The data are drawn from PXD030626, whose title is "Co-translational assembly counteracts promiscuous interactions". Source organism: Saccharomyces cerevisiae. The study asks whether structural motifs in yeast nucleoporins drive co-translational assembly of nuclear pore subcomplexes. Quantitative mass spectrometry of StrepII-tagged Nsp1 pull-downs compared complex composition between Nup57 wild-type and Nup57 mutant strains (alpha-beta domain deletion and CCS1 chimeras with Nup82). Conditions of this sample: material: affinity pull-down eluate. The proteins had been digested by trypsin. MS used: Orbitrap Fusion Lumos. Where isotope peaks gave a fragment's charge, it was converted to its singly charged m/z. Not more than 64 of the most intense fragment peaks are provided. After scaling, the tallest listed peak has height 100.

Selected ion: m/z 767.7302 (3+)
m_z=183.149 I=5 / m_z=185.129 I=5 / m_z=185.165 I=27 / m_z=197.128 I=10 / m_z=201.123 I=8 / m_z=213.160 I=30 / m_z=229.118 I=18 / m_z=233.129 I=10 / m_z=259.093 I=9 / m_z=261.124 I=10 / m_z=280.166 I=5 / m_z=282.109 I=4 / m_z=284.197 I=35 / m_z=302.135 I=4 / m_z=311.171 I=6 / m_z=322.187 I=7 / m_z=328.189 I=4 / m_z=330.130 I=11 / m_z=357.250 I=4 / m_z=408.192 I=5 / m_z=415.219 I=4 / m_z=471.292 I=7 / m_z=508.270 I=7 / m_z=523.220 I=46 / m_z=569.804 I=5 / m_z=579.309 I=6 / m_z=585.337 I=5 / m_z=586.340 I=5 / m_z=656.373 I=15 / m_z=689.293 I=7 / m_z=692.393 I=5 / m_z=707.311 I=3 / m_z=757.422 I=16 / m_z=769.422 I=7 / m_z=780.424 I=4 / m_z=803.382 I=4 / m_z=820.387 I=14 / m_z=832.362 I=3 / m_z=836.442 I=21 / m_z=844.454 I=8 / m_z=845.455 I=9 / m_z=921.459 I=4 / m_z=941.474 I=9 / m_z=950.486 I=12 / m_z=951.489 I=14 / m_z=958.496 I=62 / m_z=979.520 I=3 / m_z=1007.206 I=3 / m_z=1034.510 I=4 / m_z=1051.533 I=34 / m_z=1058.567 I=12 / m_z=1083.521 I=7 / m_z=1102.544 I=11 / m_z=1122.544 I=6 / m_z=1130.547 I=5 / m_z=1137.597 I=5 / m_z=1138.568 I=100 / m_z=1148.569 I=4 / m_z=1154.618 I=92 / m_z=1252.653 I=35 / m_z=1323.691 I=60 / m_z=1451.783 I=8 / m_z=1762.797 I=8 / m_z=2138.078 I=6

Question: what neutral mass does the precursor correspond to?
2300.169 Da, from (m/z − 1.00728) × 3.

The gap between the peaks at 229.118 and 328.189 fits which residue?
The gap equals 99.071 and corresponds to valine (V), which has a residue mass of 99.068.

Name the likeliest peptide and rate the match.
1. IDVPYFDPSLPVNSTANGGPIK | confident

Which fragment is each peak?
1154.618  y12
958.496  y10
523.220  internal PYFD
229.118  b2
757.422  y8
656.373  y7
941.474  y10-NH3
201.123  a2
1451.783  y15
844.454  y9
471.292  y5
311.171  internal PVN
1137.597  y12-NH3
408.192  internal PYF
585.337  y6
328.189  b3
357.250  y3

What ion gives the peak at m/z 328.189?
The ion b3 gives the peak at m/z 328.189; it corresponds to the first 3 residues (IDV), charge 1+.

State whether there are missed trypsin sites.
None present.

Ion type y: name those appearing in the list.
y3, y5, y6, y7, y8, y9, y10, y12 and y15.